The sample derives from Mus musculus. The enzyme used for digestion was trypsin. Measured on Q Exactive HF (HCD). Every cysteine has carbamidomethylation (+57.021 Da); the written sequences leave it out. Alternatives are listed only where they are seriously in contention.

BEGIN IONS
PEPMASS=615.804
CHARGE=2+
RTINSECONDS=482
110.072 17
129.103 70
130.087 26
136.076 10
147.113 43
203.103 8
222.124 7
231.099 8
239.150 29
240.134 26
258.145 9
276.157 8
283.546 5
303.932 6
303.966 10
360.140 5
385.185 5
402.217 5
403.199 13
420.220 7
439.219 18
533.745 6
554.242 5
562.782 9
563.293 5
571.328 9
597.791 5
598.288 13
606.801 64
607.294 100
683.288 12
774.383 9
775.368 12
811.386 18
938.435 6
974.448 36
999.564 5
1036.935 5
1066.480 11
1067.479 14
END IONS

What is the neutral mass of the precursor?
Using (m/z − 1.00728) × 2, the mass is 1229.593 Da.

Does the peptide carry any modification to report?
No, none.

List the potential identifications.
  QKYKEDYEK, probability 0.99

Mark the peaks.
147.11 -> y1, 276.16 -> y2, 439.22 -> y3, 554.24 -> y4, 683.29 -> y5, 811.39 -> y6, 974.45 -> y7, 420.22 -> b3, 129.10 -> y1-H2O, 130.09 -> y1-NH3, 258.15 -> y2-H2O, 239.15 -> b2-H2O, 240.13 -> b2-NH3, 402.22 -> b3-H2O, 403.20 -> b3-NH3, 774.38 -> b6-H2O, 775.37 -> b6-NH3, 938.44 -> b7-NH3, 1066.48 -> b8-H2O, 1067.48 -> b8-NH3, 533.75 -> b8-H2O++, 606.80 -> precursor-H2O++, 607.29 -> precursor-NH3++, 136.08 -> imm(Y)

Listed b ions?
b3.